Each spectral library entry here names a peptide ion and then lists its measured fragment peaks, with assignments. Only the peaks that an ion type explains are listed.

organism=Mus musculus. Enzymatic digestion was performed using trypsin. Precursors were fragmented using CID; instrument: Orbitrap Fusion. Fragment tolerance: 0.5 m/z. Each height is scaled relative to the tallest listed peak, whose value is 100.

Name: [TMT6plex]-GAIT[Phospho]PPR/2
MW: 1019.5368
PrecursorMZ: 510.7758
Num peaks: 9
175.1 2 y1
351.1 3 y3-H2O
369.2 46 y3
370.3 3 y3 M+1
461.8 100 precursor-H3PO4²⁺
471.1 4 b3
554.3 49 b4-H3PO4
555.3 4 b4-H3PO4 M+1
652.3 3 b4
Est. probability: 98%

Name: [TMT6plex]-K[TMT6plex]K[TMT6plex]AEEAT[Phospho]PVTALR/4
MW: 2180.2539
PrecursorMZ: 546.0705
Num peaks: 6
460.3 2 y4
476.7 95 b7-H3PO4³⁺
521.8 100 precursor-H3PO4⁴⁺
526.4 14 y12-H2O³⁺
656.5 29 y6
657.5 7 y6 M+1
Est. probability: 99%

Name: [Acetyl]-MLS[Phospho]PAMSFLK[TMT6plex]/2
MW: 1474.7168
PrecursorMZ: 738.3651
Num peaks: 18
359.2 3 y1-NH3
376.2 17 y1
489.4 15 y2
524.3 3 b5-H3PO4
595.7 9 y8²⁺
602.8 4 y9-H3PO4²⁺
622.2 14 b5
636.4 8 y3
652.0 28 y9²⁺
689.5 100 precursor-H3PO4²⁺
723.6 33 y4
729.5 10 precursor-H2O²⁺
753.2 5 b6
854.4 5 y5
969.3 6 b8-H2O
987.3 2 b8
1022.6 3 y7
1100.4 13 b9
Est. probability: 99%